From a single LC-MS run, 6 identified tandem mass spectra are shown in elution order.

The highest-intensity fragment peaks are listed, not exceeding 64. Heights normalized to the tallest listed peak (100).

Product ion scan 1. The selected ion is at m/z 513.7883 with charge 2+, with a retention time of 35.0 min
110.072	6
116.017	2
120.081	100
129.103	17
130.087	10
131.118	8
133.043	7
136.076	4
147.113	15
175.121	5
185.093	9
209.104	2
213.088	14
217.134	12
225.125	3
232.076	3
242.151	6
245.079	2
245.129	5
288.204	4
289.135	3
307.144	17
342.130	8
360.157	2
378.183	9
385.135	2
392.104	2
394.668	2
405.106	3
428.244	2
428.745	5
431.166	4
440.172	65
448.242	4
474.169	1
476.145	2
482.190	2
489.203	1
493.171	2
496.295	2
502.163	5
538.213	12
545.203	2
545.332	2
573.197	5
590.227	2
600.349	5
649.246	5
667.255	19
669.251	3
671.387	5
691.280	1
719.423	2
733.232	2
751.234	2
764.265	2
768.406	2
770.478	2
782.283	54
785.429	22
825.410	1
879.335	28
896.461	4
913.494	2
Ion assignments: 175.12 -> y1, 600.35 -> y5, 671.39 -> y6, 785.43 -> y7, 913.49 -> y8, 242.15 -> b2, 496.30 -> y4-NH3, 768.41 -> y7-NH3, 896.46 -> y8-NH3, 448.24 -> y8-H2O++, 225.13 -> b2-NH3
Leading candidate: IQNASPIQR
Chance of being right: 90%
Other contenders: none in contention
Bond coverage: 5 of 8
Species: Bombyx mori
Measured neutral mass: 1025.562 Da
Residues whose order the peaks leave open: S5-Q8
Apparently also in the isolation window: FPDEC[+57.0215]AC[+57.0215]K, 2+, precursor 513.71. Ions: 147.11 -> y1, 245.13 -> b2, 307.14 -> y2, 360.16 -> b3, 378.18 -> y3, 489.20 -> b4, 538.21 -> y4, 667.26 -> y5, 782.28 -> y6, 879.34 -> y7

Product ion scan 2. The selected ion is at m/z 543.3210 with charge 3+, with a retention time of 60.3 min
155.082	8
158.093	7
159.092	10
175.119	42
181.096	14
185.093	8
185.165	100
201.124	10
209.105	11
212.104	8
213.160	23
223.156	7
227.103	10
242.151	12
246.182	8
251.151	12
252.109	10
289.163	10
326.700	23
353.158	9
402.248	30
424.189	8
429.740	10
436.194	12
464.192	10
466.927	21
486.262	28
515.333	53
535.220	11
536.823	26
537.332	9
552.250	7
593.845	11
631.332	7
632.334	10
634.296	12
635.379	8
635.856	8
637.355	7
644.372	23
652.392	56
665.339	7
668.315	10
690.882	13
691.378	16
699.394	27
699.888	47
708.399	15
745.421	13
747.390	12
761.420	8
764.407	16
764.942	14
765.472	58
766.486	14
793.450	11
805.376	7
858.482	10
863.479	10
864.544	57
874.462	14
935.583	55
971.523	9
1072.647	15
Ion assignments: 175.12 -> y1, 289.16 -> y2, 402.25 -> y3, 515.33 -> y4, 652.39 -> y5, 326.70 -> y5++, 765.47 -> y6, 864.54 -> y7, 935.58 -> y8, 1072.65 -> y9, 536.82 -> y9++, 593.85 -> y10++, 644.37 -> y11++, 708.40 -> y12++, 764.94 -> y13++, 213.16 -> b2, 764.41 -> b7, 863.48 -> b8, 158.09 -> y1-NH3, 635.86 -> y11-NH3++, 699.39 -> y12-H2O++, 699.89 -> y12-NH3++, 185.17 -> a2, 209.11 -> internal HA, 223.16 -> internal IH-CO, 242.15 -> internal LQ, 251.15 -> internal IH, 252.11 -> internal NH, 353.16 -> internal TNH
Leading candidate: VLQTNHAVIHLLNR
Chance of being right: 99%
Other contenders: none in contention
Bond coverage: 13 of 13
Species: Bombyx mori
Measured neutral mass: 1626.941 Da
Residues whose order the peaks leave open: none

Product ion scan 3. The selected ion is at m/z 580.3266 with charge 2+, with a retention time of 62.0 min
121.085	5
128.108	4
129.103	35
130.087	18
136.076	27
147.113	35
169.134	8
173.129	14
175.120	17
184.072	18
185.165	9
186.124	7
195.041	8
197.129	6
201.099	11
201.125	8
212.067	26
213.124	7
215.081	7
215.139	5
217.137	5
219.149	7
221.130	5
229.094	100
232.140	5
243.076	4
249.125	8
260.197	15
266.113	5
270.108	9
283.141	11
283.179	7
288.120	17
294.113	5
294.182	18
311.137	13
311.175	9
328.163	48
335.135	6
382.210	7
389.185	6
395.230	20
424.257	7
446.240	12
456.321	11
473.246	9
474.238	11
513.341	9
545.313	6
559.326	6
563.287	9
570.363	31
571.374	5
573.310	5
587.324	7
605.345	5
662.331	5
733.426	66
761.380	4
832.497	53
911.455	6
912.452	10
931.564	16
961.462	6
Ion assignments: 147.11 -> y1, 260.20 -> y2, 456.32 -> y4, 513.34 -> y5, 570.36 -> y6, 733.43 -> y7, 832.50 -> y8, 931.56 -> y9, 229.09 -> b2, 328.16 -> b3, 129.10 -> y1-H2O, 130.09 -> y1-NH3, 212.07 -> b2-NH3, 311.14 -> b3-NH3, 201.10 -> a2, 169.13 -> internal PV-CO, 197.13 -> internal PV, 311.18 -> internal GGPV, 136.08 -> immonium Y
Leading candidate: NNVVYGGPVLK
Chance of being right: 99%
Other contenders: none in contention
Bond coverage: 8 of 10
Species: Bombyx mori
Measured neutral mass: 1158.639 Da
Residues whose order the peaks leave open: P8-V9

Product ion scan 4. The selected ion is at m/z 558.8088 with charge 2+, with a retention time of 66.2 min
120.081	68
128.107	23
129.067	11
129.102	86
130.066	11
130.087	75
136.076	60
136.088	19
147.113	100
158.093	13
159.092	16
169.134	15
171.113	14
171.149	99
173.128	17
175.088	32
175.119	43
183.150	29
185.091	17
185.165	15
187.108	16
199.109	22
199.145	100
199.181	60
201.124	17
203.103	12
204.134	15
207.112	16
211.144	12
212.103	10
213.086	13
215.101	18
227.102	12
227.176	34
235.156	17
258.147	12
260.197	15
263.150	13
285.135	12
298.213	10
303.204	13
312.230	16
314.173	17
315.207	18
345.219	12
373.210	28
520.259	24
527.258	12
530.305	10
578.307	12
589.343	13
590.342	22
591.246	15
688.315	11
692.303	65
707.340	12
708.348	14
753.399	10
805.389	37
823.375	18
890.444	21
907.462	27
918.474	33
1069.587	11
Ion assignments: 147.11 -> y1, 204.13 -> y2, 303.20 -> y3, 520.26 -> y5, 692.30 -> y7, 805.39 -> y8, 918.47 -> y9, 199.15 -> b2, 312.23 -> b3, 129.10 -> y1-H2O, 130.09 -> y1-NH3, 187.11 -> y2-NH3, 171.15 -> a2
Leading candidate: VVLLGDGC[+57.0215]VGK
Chance of being right: 99%
Other contenders: none in contention
Bond coverage: 7 of 10
Measured neutral mass: 1115.603 Da
Residues whose order the peaks leave open: G5-D6, G7-C8

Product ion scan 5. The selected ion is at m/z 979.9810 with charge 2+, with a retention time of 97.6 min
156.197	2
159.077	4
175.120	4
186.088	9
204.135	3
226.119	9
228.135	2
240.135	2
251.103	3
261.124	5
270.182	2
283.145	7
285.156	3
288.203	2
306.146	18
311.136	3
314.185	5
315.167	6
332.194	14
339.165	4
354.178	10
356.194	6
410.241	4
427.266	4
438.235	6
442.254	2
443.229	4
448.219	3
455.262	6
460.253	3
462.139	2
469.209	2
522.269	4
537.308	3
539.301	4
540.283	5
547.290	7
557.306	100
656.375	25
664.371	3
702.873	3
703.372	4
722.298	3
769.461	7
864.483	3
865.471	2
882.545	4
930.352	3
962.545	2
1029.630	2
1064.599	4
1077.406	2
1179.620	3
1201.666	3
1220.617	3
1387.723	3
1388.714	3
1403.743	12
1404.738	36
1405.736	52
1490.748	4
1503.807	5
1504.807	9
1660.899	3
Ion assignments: 204.14 -> y2, 332.19 -> y3, 460.25 -> y4, 557.31 -> y5, 656.38 -> y6, 769.46 -> y7, 882.55 -> y8, 1201.67 -> y11, 1490.75 -> y14, 159.08 -> b2, 306.15 -> b3, 469.21 -> b4, 930.35 -> b9, 314.19 -> y3-H2O, 315.17 -> y3-NH3, 443.23 -> y4-NH3, 540.28 -> y5-NH3, 186.09 -> internal QG, 226.12 -> internal PQ, 251.10 -> internal YS, 354.18 -> internal PQQ
Leading candidate: SAFYSSDGDFLIVPQQGK
Chance of being right: 99%
Other contenders: none in contention
Bond coverage: 12 of 17
Species: Bombyx mori
Measured neutral mass: 1957.947 Da
Residues whose order the peaks leave open: S1-A2, S5-D7, G8-D9, G17-K18

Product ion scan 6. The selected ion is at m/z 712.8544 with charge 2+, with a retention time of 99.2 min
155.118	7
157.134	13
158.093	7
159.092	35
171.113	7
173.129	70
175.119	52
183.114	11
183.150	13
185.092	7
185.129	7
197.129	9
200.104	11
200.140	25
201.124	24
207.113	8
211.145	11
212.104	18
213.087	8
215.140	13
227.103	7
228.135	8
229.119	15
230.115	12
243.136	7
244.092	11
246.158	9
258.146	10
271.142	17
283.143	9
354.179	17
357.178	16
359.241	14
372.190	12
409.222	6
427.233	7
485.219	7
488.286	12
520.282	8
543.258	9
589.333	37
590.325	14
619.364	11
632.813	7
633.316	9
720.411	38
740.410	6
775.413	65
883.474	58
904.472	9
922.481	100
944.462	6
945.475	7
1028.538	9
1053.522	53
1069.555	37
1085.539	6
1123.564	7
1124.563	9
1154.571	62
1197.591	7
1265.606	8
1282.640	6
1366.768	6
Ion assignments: 175.12 -> y1, 246.16 -> y2, 359.24 -> y3, 488.29 -> y4, 589.33 -> y5, 775.41 -> y6, 922.48 -> y7, 1053.52 -> y8, 1154.57 -> y9, 1282.64 -> y10, 271.14 -> b3, 372.19 -> b4, 158.09 -> y1-NH3, 904.47 -> y7-H2O, 1265.61 -> y10-NH3, 632.81 -> y10-H2O++, 354.18 -> b4-H2O, 485.22 -> b5-H2O, 157.13 -> internal LA-CO, 185.13 -> internal LA, 200.10 -> internal AQ, 212.10 -> internal QT-H2O, 215.14 -> internal EL-CO, 230.12 -> internal QT, 243.14 -> internal EL, 159.09 -> immonium W, 633.32 -> y10-H2O++ 13C
Leading candidate: AAQTMFWTELAR
Chance of being right: 99%
Other contenders: none in contention
Bond coverage: 10 of 11
Species: Bombyx mori
Measured neutral mass: 1423.694 Da
Residues whose order the peaks leave open: none
Apparently also in the isolation window: LDQWYTTMLVR, 2+, precursor 713.37. Ions: 229.12 -> b2, 357.18 -> b3, 543.26 -> b4, 619.36 -> y5, 720.41 -> y6, 883.47 -> y7, 1069.56 -> y8

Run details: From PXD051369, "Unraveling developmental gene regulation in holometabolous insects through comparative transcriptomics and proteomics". This sample is of Bombyx mori origin. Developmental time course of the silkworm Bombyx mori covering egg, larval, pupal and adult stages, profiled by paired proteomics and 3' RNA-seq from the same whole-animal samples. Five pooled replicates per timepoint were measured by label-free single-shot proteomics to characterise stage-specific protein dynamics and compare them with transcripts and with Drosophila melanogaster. Conditions of this sample: material: whole animal; time: pupa, day 3 post-pupation; stage: pupa. The digestion used trypsin. Spectra were acquired by HCD fragmentation; the instrument was Orbitrap Exploris 480.